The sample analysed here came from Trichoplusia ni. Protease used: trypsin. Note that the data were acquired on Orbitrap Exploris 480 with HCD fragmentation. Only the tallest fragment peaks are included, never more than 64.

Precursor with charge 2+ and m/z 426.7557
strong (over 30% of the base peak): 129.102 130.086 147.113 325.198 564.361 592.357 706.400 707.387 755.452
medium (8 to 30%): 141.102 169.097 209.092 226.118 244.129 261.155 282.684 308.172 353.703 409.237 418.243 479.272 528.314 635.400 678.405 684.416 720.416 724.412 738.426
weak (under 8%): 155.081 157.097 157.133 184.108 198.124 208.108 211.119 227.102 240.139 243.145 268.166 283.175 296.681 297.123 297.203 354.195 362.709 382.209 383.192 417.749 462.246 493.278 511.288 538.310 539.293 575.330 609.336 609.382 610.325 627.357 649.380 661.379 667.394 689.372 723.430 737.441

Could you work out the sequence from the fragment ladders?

In neutral form, the 2+ precursor at m/z 426.7557 has a mass of 851.497 Da.

y series from the C-terminal end, starting value H2O + H+ (19.018):
y1 147.113: +128.095 = K
y2 261.155: +114.042 = N
y 528.314: +267.159 = a stretch of undetermined residues
y 684.416: +156.102 = R
y 755.452: +71.036 = A
The gap from the last y ion to the whole peptide (MH+) is 97.05, which corresponds to P

b ladder, read from the N-terminal end, beginning with a proton (1.007):
b2 169.097: +168.090 = possibly A + P
b3 325.198: +156.101 = R
b5 479.272: +154.074 = possibly G + P
b6 592.357: +113.085 = L/I
b7 706.400: +114.043 = N
MH+ - H2O - last b ion: 128.09 = K

Combined: PAR[154.074 Da]LNK. These steps give only the mass of each gap. Read L as L or I.

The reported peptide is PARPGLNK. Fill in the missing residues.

154.074: PG, 154.074 by calculation
Peptide mass: 851.498 Da (calculated).

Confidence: 99%
Identified fragments: 129.102 = y1-18; 592.357 = b6; 706.400 = b7; 564.361 = a6; 147.113 = y1; 130.086 = y1-17; 325.198 = b3; 755.452 = y7; 418.243 = precursor-17^2; 738.426 = y7-17; 261.155 = y2; 678.405 = a7; 479.272 = b5; 528.314 = y5; 244.129 = y2-17; 141.102 = a2; 353.703 = b7^2; 684.416 = y6; 169.097 = b2; 308.172 = b3-17; 667.394 = y6-17; 296.681 = b6^2; 511.288 = y5-17; 417.749 = precursor-18^2; 297.203 = a3; 689.372 = b7-17; 268.166 = internal-PGL; 155.081 = internal-PG; 382.209 = internal-PGLN; 243.145 = y2-18; 575.330 = b6-17; 240.139 = b5^2; 462.246 = b5-17